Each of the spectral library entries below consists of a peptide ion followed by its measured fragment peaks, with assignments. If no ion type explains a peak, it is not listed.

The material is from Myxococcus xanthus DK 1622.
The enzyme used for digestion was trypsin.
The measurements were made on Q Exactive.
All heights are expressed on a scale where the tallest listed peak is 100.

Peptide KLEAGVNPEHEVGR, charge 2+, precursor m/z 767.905
- (175.119,11) = y1
- (224.175,8) = b2-H2O
- (242.186,12) = b2
- (331.206,14) = y3
- (371.229,14) = b3
- (597.313,27) = y5
- (598.353,25) = b6
- (638.809,9) = y12-NH3++
- (647.309,13) = y12++
- (703.853,9) = y13++
- (712.391,10) = b7
- (759.386,14) = parent-NH3++
- (823.407,100) = y7
- (937.448,55) = y8
- (1036.519,13) = y9
- (1093.538,61) = y10
- (1164.568,45) = y11
- (1293.605,41) = y12
- (1406.695,20) = y13
Certainty: confident

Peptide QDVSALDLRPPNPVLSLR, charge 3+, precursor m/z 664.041
- (159.076,2) = int(SA)
- (159.114,2) = int(VS-CO)
- (169.097,4) = int(VS-H2O)
- (175.120,15) = y1
- (187.108,2) = int(VS)
- (216.098,8) = a2
- (226.082,22) = b2-H2O
- (227.067,11) = b2-NH3
- (244.093,26) = b2
- (270.191,2) = y2-H2O
- (325.150,7) = b3-H2O
- (326.135,11) = b3-NH3
- (343.162,13) = b3
- (412.182,2) = b4-H2O
- (413.169,8) = b4-NH3
- (490.762,2) = b9-H2O++
- (496.800,11) = y9++
- (574.847,7) = y10++
- (631.391,100) = y11++
- (658.038,27) = parent-H2O+++
- (684.440,7) = y6
- (688.904,41) = y12++
- (711.334,4) = b7-H2O
- (745.448,26) = y13++
- (780.962,31) = y14++
- (815.478,3) = y15-H2O++
- (824.481,61) = y15++
- (874.015,31) = y16++
- (931.528,11) = y17++
- (992.588,22) = y9
Certainty: confident

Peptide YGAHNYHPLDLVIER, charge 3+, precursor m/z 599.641
- (136.076,85) = imm Y
- (158.093,7) = y1-NH3
- (175.119,52) = y1
- (183.149,47) = int(PL-CO)
- (201.123,8) = int(LD-CO)
- (209.104,9) = int(AH)
- (211.144,17) = int(PL)
- (221.092,27) = b2
- (229.118,7) = int(LD)
- (252.109,13) = int(HN)
- (266.125,7) = int(GAH)
- (301.130,7) = int(YH)
- (326.172,26) = int(PLD)
- (380.166,7) = int(GAHN)
- (415.172,14) = int(HNY)
- (417.245,18) = y3
- (422.178,15) = b7++
- (429.190,7) = b4
- (439.254,8) = int(PLDL)
- (477.785,34) = y8++
- (502.599,7) = y12+++
- (502.934,7) = y12+++ M+1
- (516.313,29) = y4
- (543.233,14) = b5
- (545.284,8) = y14+++
- (552.230,11) = int(HNYH)
- (584.762,16) = b10++
- (629.398,49) = y5
- (641.307,8) = b11++
- (678.299,9) = a6
- (706.292,18) = b6
- (744.425,100) = y6
- (747.379,10) = b13++
- (753.396,8) = y12++
- (815.358,17) = a7
- (817.429,9) = y14++
- (843.351,38) = b7
- (857.508,40) = y7
- (954.561,81) = y8
Certainty: confident